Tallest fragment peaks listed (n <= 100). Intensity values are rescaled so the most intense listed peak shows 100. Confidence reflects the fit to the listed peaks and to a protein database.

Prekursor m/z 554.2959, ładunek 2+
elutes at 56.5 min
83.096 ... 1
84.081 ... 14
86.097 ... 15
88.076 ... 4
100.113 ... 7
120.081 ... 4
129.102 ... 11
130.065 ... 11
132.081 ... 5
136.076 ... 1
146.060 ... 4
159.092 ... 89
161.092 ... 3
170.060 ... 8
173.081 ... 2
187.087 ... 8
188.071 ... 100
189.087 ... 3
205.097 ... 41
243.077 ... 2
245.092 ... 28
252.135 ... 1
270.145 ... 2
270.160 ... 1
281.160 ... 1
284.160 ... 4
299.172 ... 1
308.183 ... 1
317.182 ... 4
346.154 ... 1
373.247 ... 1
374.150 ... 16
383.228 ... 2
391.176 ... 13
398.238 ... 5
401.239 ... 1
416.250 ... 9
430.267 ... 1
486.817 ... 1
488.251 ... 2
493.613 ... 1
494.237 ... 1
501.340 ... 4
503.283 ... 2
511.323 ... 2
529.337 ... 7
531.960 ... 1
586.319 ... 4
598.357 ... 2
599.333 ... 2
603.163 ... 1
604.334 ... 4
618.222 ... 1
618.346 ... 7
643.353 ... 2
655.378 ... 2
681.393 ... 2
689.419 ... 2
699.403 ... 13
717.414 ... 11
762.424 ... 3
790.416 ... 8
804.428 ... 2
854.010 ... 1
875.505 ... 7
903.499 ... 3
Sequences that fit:
* TSKVSTIWW	0.99
PTMs: none; Molecular formula: C53H78N12O14; Theoretical neutral mass: 1106.5760 Da; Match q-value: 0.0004; Protein match: Mucin-4 (MUC4, Q99102); Location: 422-430; Precursor neutral mass: 1106.577 Da
What each peak is:
159.092: immonium W
205.097: y1
86.097: immonium L/I
84.081: immonium K-NH3
699.403: b7-H2O
391.176: y2
717.414: b7
416.250: b4
187.087: y1-H2O
398.238: b4-H2O
604.334: b6
586.319: b6-H2O
317.182: b3
161.092: a2
903.499: b8
189.087: b2
488.251: int STIW
503.283: b5
689.419: a7
299.172: b3-H2O
401.239: int VSTI

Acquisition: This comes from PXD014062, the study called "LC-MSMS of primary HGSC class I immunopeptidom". Species: Homo sapiens. No protease digestion was performed before the peptides were measured. MS/MS acquired on Q Exactive HF.